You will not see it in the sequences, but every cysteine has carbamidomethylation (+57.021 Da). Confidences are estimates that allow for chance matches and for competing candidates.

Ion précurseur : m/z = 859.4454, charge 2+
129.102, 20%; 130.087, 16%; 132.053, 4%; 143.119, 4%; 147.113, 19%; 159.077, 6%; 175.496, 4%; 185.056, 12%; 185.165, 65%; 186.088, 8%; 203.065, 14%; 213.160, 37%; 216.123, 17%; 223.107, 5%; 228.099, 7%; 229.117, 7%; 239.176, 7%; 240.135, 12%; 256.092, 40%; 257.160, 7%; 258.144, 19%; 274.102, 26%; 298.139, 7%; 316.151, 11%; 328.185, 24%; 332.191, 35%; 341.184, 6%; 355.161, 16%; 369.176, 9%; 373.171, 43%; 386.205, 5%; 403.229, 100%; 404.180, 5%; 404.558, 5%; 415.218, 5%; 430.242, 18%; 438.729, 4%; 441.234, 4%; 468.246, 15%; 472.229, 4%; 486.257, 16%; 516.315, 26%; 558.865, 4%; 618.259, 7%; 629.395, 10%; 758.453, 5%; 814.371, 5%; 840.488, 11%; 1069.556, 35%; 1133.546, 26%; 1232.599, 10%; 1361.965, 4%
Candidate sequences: {"VLDSAVNDM(ox)QLIAGQK": 0.99}
Elemental formula: C72H124N20O26S
Monoisotopic mass: 1716.8716 Da
Error: +2.7 ppm
Precursor neutral mass: 1716.876 Da
Order not shown by the fragments: V1-L2, N7-Q10, G14-Q15
Fragment ions:
y1-H2O: 129.10
y1-NH3: 130.09
y1: 147.11
internal SA: 159.08
internal DS-H2O: 185.06
a2: 185.17
internal GQ: 186.09
internal DS: 203.07
b2: 213.16
internal LD: 229.12
internal DSA-H2O: 256.09
y2-H2O: 257.16
y2-NH3: 258.14
internal DSA: 274.10
internal LDS-H2O: 298.14
internal LDS: 316.15
b3: 328.19
y3: 332.19
internal DSAV: 373.17
y4-NH3: 386.21
y4: 403.23
b4: 415.22
b5-H2O: 468.25
b5: 486.26
y5: 516.32
y6: 629.40
y8-CH4SO: 840.49
y10-CH4SO: 1069.56
y10: 1133.55

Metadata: Protein digestion was performed with trypsin. Note that the instrument was Q Exactive. Peaks come from MaxQuant's processed lists, in which most multiply charged fragments are given as 1+.